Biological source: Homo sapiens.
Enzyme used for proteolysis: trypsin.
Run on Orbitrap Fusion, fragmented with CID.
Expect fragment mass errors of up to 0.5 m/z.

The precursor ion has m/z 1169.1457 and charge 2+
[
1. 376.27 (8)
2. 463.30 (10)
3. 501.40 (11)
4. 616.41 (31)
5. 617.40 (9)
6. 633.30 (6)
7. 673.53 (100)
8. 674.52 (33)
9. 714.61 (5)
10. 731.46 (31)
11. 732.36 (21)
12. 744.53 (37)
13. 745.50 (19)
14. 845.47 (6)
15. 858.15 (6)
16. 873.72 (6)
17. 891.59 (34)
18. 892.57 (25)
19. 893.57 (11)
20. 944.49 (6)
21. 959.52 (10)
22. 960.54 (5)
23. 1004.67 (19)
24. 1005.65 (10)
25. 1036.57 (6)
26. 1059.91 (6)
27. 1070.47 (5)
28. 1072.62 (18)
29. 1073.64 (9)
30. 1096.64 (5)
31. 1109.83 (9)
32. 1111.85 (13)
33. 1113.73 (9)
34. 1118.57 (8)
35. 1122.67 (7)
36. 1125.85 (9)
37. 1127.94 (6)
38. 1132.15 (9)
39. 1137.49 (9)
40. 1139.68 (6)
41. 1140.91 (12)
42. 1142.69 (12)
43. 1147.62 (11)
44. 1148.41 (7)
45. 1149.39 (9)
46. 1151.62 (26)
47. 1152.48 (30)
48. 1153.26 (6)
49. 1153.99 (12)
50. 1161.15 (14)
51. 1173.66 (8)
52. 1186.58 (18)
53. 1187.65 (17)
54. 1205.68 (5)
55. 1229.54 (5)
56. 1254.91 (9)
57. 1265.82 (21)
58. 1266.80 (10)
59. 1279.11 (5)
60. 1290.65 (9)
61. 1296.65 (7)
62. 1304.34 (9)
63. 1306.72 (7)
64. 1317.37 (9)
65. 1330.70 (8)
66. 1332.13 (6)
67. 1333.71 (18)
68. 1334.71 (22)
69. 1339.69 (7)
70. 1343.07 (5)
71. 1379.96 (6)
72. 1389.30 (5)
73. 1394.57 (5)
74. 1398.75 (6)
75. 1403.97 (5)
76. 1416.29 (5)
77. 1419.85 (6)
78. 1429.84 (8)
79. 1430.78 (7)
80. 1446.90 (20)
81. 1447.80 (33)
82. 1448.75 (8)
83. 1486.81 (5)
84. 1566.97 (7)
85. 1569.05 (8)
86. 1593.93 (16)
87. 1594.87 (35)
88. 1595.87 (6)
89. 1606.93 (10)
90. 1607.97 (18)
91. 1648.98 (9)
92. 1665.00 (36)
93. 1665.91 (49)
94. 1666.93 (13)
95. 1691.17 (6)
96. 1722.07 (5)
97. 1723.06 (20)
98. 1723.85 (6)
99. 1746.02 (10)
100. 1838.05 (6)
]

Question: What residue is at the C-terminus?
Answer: Residue: lysine (K).

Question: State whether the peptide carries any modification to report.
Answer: Modified: yes (a TMT 6/10/11-plex tag on the N-terminus and a TMT 6/10/11-plex tag on K17).

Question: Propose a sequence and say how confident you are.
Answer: (+229.16)-SLADDNNLNFLFAPLSK(+229.16)
Reliability: secure, 99%

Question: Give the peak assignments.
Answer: y1 +K(+229.16) = 376.27, y2 +S = 463.30, y4 +PL = 673.53, y5 +A = 744.53, y6 +F = 891.59, y7 +L = 1004.67, y8 +F = 1151.62, y9 +N = 1265.82, y12 +NNL = 1606.93, y13 +D = 1722.07, b3 +(+229.16)-SLA = 501.40, b4 +D = 616.41, b5 +D = 731.46, b6 +N = 845.47, b7 +N = 959.52, b8 +L = 1072.62, b9 +N = 1186.58, b10 +F = 1333.71, b11 +L = 1446.90, b12 +F = 1593.93, b13 +A = 1665.00, y6-H2O = 873.72, b11-NH3 = 1429.84, b4 M+1 = 617.40, y4 M+1 = 674.52, y5 M+1 = 745.50, y6 M+1 = 892.57, b7 M+1 = 960.54, y7 M+1 = 1005.65, b8 M+1 = 1073.64, y9 M+1 = 1266.80, b11-NH3 M+1 = 1430.78

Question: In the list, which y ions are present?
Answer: y1, y2, y4, y5, y6, y7, y8, y9, y12 and y13.

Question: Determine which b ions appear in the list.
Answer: b3, b4, b5, b6, b7, b8, b9, b10, b11, b12 and b13.